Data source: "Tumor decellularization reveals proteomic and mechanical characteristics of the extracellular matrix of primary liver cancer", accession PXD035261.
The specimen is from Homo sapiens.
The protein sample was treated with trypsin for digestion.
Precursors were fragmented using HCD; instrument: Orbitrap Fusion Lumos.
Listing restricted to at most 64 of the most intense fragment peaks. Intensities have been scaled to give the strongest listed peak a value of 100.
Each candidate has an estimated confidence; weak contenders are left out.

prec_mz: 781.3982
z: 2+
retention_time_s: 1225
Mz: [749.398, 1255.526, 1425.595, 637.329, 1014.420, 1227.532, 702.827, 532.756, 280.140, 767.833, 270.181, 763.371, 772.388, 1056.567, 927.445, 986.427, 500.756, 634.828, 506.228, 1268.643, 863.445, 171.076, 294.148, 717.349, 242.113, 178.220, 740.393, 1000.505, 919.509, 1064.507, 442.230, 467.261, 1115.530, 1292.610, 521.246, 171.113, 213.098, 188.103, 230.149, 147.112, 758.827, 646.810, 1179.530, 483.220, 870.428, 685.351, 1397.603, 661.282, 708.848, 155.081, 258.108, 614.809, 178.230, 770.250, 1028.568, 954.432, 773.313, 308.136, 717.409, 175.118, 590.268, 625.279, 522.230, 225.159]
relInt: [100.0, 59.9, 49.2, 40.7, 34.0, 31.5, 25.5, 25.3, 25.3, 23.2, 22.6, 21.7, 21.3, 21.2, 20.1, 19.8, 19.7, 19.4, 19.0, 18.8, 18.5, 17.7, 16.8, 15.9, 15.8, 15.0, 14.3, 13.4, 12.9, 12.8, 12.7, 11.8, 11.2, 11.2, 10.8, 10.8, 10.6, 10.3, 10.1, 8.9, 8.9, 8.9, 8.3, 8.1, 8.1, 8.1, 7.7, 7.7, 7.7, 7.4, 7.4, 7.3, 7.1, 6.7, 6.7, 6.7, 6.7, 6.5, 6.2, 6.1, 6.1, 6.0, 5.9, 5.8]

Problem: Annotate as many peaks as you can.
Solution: 147.112 y1 +K; 294.148 y2 +M[+15.9949]; 506.228 y4 +PD; 870.428 y7 +ARH; 927.445 y8 +G; 1064.507 y9 +H; 532.756 y9^2; 1179.530 y10 +D; 590.268 y10^2; 1292.610 y11 +L; 646.810 y11^2; 171.113 b2 +GL; 270.181 b3 +V; 919.509 b9; 1056.567 b10 +H; 1268.643 b12 +PD; 634.828 b12^2; 230.149 y2-64; 442.230 y4-64; 625.279 y5-18; 863.445 y8-64; 1000.505 y9-64; 500.756 y9-64^2; 1115.530 y10-64; 614.809 y11-64^2; 1028.568 a10; 749.398 precursor-64^2; 772.388 precursor-18^2

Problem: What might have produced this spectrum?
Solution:
#1 GLVLDHGARHPDM[+15.9949]K 0.99

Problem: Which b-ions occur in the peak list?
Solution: b2, b3, b9, b10 and b12.